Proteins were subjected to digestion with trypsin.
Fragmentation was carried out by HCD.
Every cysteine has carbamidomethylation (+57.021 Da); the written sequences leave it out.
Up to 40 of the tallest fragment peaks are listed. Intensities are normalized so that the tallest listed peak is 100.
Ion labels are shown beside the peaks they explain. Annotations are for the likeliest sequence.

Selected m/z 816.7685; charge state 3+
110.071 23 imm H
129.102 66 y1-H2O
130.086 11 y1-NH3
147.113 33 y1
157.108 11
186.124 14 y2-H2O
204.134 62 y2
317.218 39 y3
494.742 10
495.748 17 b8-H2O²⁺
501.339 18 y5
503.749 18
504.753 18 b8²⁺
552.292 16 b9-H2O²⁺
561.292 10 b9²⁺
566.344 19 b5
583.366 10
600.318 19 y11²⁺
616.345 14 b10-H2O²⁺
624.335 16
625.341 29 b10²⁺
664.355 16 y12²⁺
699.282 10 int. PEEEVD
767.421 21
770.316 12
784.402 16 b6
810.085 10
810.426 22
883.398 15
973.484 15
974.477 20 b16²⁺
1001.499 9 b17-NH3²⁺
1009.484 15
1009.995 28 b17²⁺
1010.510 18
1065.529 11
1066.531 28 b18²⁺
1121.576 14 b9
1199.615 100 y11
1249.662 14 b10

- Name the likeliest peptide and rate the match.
  RPIAQW[Dioxidation]HSLKPEEEVDALLGK - very likely, 90%

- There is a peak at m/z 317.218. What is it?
  m/z 317.218: y3, the last 3 residues (LGK), charge 1+.

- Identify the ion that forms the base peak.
  Assignment for m/z 1199.615: y11, i.e. the last 11 residues (PEEEVDALLGK), charge 1+.

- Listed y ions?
  y1, y2, y3, y5, y11 and y12.